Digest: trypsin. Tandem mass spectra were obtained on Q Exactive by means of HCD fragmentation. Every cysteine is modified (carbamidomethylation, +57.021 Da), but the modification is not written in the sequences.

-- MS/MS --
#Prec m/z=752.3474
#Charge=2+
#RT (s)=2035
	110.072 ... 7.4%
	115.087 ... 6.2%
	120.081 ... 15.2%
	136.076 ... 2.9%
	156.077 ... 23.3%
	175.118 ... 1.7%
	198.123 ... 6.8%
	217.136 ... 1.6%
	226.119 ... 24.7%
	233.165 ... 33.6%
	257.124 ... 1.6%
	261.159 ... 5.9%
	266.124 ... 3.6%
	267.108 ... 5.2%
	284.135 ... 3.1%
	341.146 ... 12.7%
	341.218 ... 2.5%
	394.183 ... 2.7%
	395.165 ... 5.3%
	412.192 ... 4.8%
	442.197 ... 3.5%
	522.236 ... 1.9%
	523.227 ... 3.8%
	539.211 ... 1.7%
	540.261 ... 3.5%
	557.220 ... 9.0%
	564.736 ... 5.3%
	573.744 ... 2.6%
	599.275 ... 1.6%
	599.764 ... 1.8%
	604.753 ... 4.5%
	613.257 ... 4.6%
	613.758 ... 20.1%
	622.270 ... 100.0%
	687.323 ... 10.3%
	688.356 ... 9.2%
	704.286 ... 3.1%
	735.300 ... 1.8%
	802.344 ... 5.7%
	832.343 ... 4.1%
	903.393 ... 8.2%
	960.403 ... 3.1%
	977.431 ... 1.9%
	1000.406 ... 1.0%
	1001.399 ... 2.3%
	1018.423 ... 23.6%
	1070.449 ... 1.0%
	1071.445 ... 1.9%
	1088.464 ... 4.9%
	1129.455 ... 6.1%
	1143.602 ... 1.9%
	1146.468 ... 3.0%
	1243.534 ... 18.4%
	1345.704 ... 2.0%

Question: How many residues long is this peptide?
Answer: Residues: 12.

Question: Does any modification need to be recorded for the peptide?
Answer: No, nothing to report.

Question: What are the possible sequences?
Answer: FIPQDTDFQQQH
Match confidence: 99%
Could also be: none in contention

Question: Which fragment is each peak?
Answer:
  156.077 y1
  284.135 y2
  412.192 y3
  687.323 y5
  802.344 y6
  903.393 y7
  1018.423 y8
  1146.468 y9
  573.744 y9++
  1243.534 y10
  622.270 y10++
  261.159 b2
  266.124 y2-H2O
  267.108 y2-NH3
  394.183 y3-H2O
  395.165 y3-NH3
  523.227 y4-NH3
  1000.406 y8-H2O
  1001.399 y8-NH3
  1129.455 y9-NH3
  564.736 y9-H2O++
  613.257 y10-H2O++
  613.758 y10-NH3++
  233.165 a2
  198.123 int PQ-CO
  226.119 int PQ
  257.124 int QQ
  341.146 int PQD
  557.220 int PQDTD
  704.286 int PQDTDF
  110.072 immonium H
  120.081 immonium F

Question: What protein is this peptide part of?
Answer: Uncharacterized protein (PSYICH_LOCUS2143, A0A9P0CI49), residues 352 to 363.

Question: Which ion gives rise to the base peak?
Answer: m/z: 622.270 | Ion: y10++ | Description: the last 10 residues (PQDTDFQQQH), charge 2+

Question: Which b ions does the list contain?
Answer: b2.

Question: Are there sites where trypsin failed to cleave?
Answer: No missed cleavages.